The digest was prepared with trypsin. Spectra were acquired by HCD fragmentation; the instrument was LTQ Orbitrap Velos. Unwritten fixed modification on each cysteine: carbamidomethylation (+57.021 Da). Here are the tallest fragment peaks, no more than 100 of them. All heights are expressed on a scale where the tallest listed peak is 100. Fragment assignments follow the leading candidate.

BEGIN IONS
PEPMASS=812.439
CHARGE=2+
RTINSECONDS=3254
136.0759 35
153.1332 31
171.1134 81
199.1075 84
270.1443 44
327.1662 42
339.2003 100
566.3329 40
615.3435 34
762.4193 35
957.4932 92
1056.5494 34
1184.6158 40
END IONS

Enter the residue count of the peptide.
Number of residues: 15.

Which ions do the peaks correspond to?
y1	153.13
y3	339.20
y5	615.34
y8	957.49
y9	1056.55
y10	1184.62
b2	199.11
b3	270.14
b4	327.17
a2	171.11
int(PAGLQV)	566.33
Imm-Y	136.08

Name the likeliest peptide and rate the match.
  TPAGLQVLNDYLADK(+6.02)	99%

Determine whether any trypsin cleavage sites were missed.
It has none.